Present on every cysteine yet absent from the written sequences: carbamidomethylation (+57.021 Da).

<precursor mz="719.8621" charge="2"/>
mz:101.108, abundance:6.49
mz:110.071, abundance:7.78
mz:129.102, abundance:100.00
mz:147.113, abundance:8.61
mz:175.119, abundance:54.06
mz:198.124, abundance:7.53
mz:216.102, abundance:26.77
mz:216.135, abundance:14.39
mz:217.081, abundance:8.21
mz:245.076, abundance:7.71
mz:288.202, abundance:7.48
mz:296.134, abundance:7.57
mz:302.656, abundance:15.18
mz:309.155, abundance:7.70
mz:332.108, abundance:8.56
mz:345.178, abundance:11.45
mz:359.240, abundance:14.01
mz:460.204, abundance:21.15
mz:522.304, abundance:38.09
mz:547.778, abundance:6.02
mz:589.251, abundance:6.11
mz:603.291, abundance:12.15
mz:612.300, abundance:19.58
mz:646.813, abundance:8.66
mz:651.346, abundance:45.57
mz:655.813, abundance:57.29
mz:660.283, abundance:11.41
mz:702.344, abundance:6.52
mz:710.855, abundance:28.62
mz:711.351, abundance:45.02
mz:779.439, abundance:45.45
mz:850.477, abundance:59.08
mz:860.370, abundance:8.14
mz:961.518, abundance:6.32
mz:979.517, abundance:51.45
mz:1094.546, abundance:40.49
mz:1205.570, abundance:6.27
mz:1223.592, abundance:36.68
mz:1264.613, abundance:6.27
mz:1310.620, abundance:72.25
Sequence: KSEDEAKEYAIR
Probability correct: 0.99
Modified residues: none
Formula: C61H99N17O23
Calculated monoisotopic mass: 1437.7100 Da
Precursor error: -0.2 ppm
From protein: Kinesin-like protein (EmuJ_001025000, A0A068YK45)
Protein positions: 641-652
Organism: Echinococcus multilocularis
Observed mass: 1437.710 Da
Stretches of unproven order: none
Fragment matches:
- 101.108: a1
- 175.119: y1
- 198.124: b2-H2O
- 216.135: b2
- 217.081: int SE
- 245.076: int ED
- 288.202: y2
- 332.108: int SED
- 345.178: b3
- 359.240: y3
- 460.204: b4
- 522.304: y4
- 547.778: y9^2+
- 589.251: b5
- 603.291: y10-H2O^2+
- 612.300: y10^2+
- 646.813: y11-H2O^2+
- 651.346: y5
- 655.813: y11^2+
- 660.283: b6
- 710.855: precursor-H2O^2+
- 711.351: precursor-NH3^2+
- 779.439: y6
- 850.477: y7
- 961.518: y8-H2O
- 979.517: y8
- 1094.546: y9
- 1205.570: y10-H2O
- 1223.592: y10
- 1264.613: b11
- 1310.620: y11

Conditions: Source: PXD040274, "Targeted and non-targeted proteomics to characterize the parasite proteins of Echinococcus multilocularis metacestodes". The sample was sourced from Echinococcus multilocularis. Digestion enzyme: trypsin. Fragmentation method: HCD.